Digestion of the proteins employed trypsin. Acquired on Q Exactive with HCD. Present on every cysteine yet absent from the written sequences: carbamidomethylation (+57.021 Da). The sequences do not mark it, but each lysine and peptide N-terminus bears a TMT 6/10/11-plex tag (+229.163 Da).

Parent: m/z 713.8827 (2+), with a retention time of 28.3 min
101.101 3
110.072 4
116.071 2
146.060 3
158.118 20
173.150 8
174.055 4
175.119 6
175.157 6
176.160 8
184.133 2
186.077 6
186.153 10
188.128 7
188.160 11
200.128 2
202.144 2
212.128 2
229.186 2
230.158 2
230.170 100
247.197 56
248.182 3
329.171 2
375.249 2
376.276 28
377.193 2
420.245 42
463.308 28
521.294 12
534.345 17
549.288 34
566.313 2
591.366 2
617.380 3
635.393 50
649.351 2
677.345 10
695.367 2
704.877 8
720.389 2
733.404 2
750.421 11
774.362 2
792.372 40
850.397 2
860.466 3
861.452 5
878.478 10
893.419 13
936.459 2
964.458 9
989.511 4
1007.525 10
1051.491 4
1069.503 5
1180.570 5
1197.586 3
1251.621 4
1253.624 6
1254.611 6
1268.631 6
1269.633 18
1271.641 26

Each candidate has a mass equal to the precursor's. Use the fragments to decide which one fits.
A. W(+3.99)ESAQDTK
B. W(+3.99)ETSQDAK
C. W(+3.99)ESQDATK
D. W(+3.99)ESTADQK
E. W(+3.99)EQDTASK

The peptide is W(+3.99)EQDTASK (E).

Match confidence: good, 90%
Annotation:
230.170	intact tag
376.276	y1
420.245	b1
463.308	y2
521.294	a2
534.345	y3
549.288	b2
617.380	y4-H2O
635.393	y4
649.351	a3
677.345	b3
704.877	prec-H2O^2
750.421	y5
774.362	b4-H2O
792.372	b4
860.466	y6-H2O
861.452	y6-NH3
878.478	y6
893.419	b5
936.459	a6
964.458	b6
989.511	y7-H2O
1007.525	y7
1051.491	b7